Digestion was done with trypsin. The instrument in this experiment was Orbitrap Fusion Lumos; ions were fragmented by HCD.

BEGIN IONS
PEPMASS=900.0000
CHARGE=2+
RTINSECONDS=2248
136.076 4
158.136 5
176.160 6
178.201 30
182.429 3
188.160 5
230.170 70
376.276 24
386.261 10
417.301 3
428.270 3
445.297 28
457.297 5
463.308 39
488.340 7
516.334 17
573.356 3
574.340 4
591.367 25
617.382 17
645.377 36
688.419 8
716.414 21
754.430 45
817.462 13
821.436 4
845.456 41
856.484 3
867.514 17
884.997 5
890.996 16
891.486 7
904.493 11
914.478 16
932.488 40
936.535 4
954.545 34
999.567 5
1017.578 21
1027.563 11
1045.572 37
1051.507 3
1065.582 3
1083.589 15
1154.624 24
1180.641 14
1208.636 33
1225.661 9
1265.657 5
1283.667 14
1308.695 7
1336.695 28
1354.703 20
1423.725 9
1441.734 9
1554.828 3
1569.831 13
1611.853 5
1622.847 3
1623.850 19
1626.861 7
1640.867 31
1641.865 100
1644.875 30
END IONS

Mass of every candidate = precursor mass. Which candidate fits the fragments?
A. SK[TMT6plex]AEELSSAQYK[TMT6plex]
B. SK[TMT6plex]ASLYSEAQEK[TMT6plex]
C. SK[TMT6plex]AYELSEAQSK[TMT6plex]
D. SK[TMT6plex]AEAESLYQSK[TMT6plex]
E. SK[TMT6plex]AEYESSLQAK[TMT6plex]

D
How many b and y ions does each candidate match? 9 for A, 7 for B, 11 for C, 21 for D and 9 for E.

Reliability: 99%
Ions assigned:
230.17 → intact tag
754.43 → y4
845.46 → b6
932.49 → b7
463.31 → y2
1045.57 → b8
645.38 → b4
954.55 → y6
1208.64 → b9
445.30 → b2
1336.70 → b10
591.37 → y3
376.28 → y1
1154.62 → y8
716.41 → b5
1017.58 → a8
1354.70 → y10
617.38 → a4
867.51 → y5
516.33 → b3
891.00 → p-H2O²⁺
914.48 → b7-H2O
1083.59 → y7
1283.67 → y9
1180.64 → a9
817.46 → a6
1027.56 → b8-H2O
904.49 → a7
1423.73 → b11
688.42 → a5
488.34 → a3
891.49 → p-NH3²⁺
1308.70 → a10
1265.66 → y9-H2O
574.34 → y3-NH3
936.54 → y6-H2O
136.08 → imm(Y)
417.30 → a2
1065.58 → y7-H2O
428.27 → b2-NH3
573.36 → y3-H2O
856.48 → y11²⁺